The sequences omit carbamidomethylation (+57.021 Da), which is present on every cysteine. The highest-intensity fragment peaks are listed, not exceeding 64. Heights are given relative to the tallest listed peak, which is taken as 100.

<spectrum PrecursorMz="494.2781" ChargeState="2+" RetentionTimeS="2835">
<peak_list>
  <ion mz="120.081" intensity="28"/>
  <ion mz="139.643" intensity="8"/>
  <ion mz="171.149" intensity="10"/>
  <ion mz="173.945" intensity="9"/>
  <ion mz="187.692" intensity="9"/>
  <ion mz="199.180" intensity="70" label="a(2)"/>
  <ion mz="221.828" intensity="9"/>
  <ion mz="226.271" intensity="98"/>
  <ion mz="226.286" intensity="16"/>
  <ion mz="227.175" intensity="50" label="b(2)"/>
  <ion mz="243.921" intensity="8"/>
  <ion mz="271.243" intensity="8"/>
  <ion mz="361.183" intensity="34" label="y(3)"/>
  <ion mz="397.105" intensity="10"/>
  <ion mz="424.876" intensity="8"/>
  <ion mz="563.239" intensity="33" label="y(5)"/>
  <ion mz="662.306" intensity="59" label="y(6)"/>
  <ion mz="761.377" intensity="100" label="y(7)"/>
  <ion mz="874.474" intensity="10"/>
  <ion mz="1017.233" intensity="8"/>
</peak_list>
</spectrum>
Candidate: LLVVSDGER
Estimated confidence: confident, 99%
Alternatives: none
PTMs: none | Chemical formula: C42H74N12O15 | Precursor mass error: +2.0 ppm | Bonds covered: 4 of 8 | Species: Chlamydomonas reinhardtii | Observed mass: 986.542 Da

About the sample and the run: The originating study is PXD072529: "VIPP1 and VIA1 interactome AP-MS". Species in the dataset: Synechocystis sp. PCC 6803 and Chlamydomonas reinhardtii. Recorded for this sample: extract: co-immunoprecipitation eluate, in-gel trypsin digest. The digesting enzyme was trypsin. The method of fragmentation was HCD.